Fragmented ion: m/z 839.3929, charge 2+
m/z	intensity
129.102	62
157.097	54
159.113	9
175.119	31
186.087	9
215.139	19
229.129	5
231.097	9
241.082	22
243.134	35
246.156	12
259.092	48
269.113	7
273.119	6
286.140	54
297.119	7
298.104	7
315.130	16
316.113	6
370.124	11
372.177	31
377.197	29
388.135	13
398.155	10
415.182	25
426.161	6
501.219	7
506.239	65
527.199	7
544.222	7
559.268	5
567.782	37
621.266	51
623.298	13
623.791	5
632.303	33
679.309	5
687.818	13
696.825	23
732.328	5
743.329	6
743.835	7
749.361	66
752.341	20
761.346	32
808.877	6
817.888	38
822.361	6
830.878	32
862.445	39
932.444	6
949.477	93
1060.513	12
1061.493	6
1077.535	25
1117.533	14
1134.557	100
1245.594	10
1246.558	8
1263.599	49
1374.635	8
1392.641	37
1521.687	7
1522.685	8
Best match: (+43.01)-LEEEGQSLKDEMAR
Probability: 99%
Formula: C67H112N20O28S; Mass error: +2.2 ppm; Explained intensity: 86%; Bonds covered: 13 of 13; Species: Homo sapiens
What each peak is:
  129.102 a1
  157.097 b1
  175.119 y1
  186.087 int. GQ
  229.129 y2-NH3
  231.097 int. EE-CO
  241.082 int. EE-H2O
  246.156 y2
  259.092 int. EE
  273.119 int. GQS
  286.140 b2
  297.119 int. EGQ-H2O
  298.104 int. EEG-H2O
  315.130 int. EGQ
  316.113 int. EEG
  370.124 int. EEE-H2O
  377.197 y3
  388.135 int. EEE
  415.182 b3
  506.239 y4
  544.222 b4
  559.268 y10-NH3^2+
  567.782 y10^2+
  621.266 y5
  623.298 y11-H2O^2+
  623.791 y11-NH3^2+
  632.303 y11^2+
  687.818 y12-H2O^2+
  696.825 y12^2+
  732.328 y6-NH3
  743.329 b13-H2O^2+
  743.835 b13-H2O^2+ isotope
  749.361 y6
  752.341 b13^2+
  761.346 y13^2+
  830.878 parent-NH3^2+
  862.445 y7
  932.444 y8-NH3
  949.477 y8
  1060.513 y9-NH3
  1077.535 y9
  1117.533 y10-NH3
  1134.557 y10
  1245.594 y11-H2O
  1263.599 y11
  1374.635 y12-H2O
  1392.641 y12
  1521.687 y13
  1522.685 y13 isotope

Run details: The sample derives from Homo sapiens. The sample: clinical group: histologically normal; time: adult; material: spinal cord; extract: basic reversed-phase peptide fractionation; method: basic reversed-phase fractionation, LTQ Orbitrap Elite; fraction: 17. The peptides result from digestion with trypsin. The fragments were produced by HCD.